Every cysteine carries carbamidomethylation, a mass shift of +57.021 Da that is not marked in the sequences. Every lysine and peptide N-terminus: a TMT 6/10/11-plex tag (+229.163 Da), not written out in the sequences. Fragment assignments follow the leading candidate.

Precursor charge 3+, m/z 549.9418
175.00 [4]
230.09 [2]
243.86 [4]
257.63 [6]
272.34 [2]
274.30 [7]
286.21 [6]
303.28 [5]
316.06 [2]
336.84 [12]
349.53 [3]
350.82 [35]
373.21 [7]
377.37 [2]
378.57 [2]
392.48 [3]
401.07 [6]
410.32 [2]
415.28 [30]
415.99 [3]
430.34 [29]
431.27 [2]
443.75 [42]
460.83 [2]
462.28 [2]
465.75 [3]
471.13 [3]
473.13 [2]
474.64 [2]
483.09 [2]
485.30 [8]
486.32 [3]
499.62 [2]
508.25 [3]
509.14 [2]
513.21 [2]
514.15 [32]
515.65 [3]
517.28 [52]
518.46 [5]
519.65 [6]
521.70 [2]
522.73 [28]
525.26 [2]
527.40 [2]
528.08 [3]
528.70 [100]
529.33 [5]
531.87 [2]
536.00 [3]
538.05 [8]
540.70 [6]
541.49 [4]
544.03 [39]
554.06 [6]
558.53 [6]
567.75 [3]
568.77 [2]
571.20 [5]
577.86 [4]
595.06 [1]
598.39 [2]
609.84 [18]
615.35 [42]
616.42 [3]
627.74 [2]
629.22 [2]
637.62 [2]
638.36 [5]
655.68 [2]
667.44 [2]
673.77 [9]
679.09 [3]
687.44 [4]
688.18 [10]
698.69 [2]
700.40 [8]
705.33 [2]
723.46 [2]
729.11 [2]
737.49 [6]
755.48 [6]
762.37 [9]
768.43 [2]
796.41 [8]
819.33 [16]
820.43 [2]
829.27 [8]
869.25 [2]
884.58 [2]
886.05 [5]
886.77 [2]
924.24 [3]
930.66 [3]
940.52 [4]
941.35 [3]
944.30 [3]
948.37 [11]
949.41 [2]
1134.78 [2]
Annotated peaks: 175.00 [y1] | 274.30 [y2] | 350.82 [b4^2] | 373.21 [y3] | 415.28 [b5^2] | 430.34 [y4] | 431.27 [y4 13C] | 443.75 [b6^2] | 514.15 [b2] | 517.28 [b7^2] | 544.03 [p-H2O^3] | 567.75 [y11^2] | 571.20 [b3] | 609.84 [b9^2] | 615.35 [y6] | 616.42 [y6 13C] | 638.36 [b10^2] | 688.18 [b11^2] | 700.40 [b4] | 737.49 [b12^2] | 762.37 [y7] | 819.33 [y8] | 820.43 [y8 13C] | 829.27 [b5] | 948.37 [y9] | 949.41 [y9 13C]
Candidate peptides:
1. FHGEEGM[Oxidation]GQGVVR (0.99)
PTMs: oxidation on M7
Formula: C67[13C]4H111N20[15N]O22S
Matched intensity: 53%
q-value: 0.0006
Order not fixed by the main ion series: F1-H2, G8-Q9

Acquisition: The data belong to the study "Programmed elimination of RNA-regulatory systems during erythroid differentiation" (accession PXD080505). Species listed for the study: Homo sapiens and Mus musculus. Experimental condition: material: sorted blood reticulocytes; method: TMT multiplexed, SPS-MS3 with FAIMS; fraction: BPRP fraction 12. The peptides come from proteins digested with trypsin. Frag. method: CID. Fragment masses are of low resolution, good to about 0.5 m/z.